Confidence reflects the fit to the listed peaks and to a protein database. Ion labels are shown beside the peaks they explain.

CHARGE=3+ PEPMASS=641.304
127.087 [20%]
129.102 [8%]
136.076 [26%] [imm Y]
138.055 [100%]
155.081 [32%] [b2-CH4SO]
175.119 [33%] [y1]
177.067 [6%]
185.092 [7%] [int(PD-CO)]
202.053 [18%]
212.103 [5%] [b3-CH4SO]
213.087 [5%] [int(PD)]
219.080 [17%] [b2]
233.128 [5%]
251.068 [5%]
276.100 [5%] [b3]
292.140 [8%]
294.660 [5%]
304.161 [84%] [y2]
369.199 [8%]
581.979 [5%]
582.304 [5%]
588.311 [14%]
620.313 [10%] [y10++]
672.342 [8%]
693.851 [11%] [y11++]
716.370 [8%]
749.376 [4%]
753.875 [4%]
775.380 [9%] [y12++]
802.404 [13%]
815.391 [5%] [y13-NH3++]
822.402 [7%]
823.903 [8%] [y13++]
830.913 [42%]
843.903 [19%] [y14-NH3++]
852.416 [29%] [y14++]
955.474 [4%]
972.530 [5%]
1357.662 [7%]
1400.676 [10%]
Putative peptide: AM(+15.99)GPYFQRPK(+43.01)GNPDER (0.75)
Measured neutral mass: 1920.890 Da

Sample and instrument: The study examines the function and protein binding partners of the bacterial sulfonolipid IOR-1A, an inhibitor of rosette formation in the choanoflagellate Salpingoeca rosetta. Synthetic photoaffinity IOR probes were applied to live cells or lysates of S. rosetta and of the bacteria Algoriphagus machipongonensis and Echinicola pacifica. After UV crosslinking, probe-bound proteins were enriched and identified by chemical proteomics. Photoaffinity probe (7.5 µM) labelling with UV crosslinking, then click chemistry to biotin-TAMRA. Streptavidin enrichment with on-bead trypsin/Lys-C digestion, or in-gel digestion. Nano-LC on a 50 cm C18 column, DDA on Q Exactive Plus/HF. Protease: trypsin.